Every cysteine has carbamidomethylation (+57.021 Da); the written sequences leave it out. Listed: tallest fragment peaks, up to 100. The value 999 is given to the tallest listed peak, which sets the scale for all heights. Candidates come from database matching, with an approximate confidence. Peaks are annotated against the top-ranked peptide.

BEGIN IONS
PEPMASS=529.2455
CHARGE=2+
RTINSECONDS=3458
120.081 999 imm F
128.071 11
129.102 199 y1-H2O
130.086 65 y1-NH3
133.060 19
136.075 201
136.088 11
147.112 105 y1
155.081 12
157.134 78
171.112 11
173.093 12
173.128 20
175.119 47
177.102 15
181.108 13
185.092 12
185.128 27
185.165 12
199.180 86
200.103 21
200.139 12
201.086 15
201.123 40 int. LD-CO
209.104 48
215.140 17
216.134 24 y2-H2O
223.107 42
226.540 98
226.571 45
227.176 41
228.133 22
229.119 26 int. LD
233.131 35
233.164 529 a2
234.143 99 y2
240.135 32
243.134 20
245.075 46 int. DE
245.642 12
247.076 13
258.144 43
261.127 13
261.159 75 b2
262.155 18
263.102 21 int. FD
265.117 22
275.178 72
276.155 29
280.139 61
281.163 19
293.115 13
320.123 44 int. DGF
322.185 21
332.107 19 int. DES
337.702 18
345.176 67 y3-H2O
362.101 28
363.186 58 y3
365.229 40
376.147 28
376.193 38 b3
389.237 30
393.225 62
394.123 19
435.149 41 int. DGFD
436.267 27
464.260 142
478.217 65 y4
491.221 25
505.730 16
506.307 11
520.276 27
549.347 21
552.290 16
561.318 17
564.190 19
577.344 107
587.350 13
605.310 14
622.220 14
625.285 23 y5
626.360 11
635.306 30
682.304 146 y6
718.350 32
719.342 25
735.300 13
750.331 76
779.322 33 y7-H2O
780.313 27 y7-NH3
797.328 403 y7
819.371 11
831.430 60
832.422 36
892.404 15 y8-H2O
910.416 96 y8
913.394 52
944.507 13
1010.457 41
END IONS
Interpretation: FLDGFDESK
Confidence: secure
Could also be: none
Modifications: none | Precursor mass error: +0.1 ppm | Share of listed intensity explained: 57% | Backbone bonds with an ion: 8 of 8 | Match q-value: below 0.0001 | Protein's organism: Fervidobacterium pennivorans | Measured neutral mass: 1056.476 Da | Cleavage: one end was not made by the enzyme | Order taken from the database: none

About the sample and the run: The sample originates from Fervidobacterium pennivorans DSM 9078. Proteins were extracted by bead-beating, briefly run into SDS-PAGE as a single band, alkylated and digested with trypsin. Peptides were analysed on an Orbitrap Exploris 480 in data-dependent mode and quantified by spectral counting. Experimental condition: strain: DSM 9078; genome: CP003260. For digestion, trypsin was used. The peptides were measured on Orbitrap Exploris 480.